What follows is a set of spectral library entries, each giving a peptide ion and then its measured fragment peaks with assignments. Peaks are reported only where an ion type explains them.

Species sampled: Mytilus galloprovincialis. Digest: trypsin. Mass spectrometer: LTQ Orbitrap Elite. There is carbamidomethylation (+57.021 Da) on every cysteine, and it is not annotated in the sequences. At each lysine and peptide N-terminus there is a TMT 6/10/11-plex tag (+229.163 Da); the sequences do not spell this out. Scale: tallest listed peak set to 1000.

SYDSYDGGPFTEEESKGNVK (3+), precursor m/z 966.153
(230.17 1000) <whole tag>
(595.29 588) <b3>
(1074.45 474) <b8>
(960.41 389) <b6>
(646.41 249) <y4>
(376.28 235) <y1>
(317.20 232) <b1>
(682.32 205) <b4>
(136.08 153) <Imm-Y>
(289.21 112) <a1>
(1017.43 106) <b7>
(845.39 87) <b5>
(475.35 85) <y2>
(817.40 70) <a5>
(452.27 65) <a2>
(1090.69 63) <y6>
(480.26 51) <b2>
(366.13 48) <int. YDS>
(654.33 38) <a4>
(1578.85 36) <y10>
(328.17 31) <int. PFT-H2O>
(1348.77 29) <y8>
(346.18 27) <int. PFT>
(664.31 26) <b4-H2O>
Est. probability: 99%

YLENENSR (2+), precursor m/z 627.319
(230.17 1000) <whole tag>
(635.36 341) <b3>
(175.12 291) <y1>
(393.23 284) <b1>
(506.32 223) <b2>
(619.28 204) <y5>
(749.40 190) <b4>
(136.08 188) <Imm-Y>
(365.24 135) <a1>
(376.19 134) <y3>
(158.09 100) <y1-NH3>
(359.17 96) <y3-NH3>
(878.44 94) <b5>
(607.36 94) <a3>
(102.05 91) <Imm-E>
(861.40 83) <y7>
(478.32 82) <a2>
(602.25 71) <y5-NH3>
(245.12 69) <y2-NH3>
(262.15 67) <y2>
(748.32 45) <y6>
Est. probability: 99%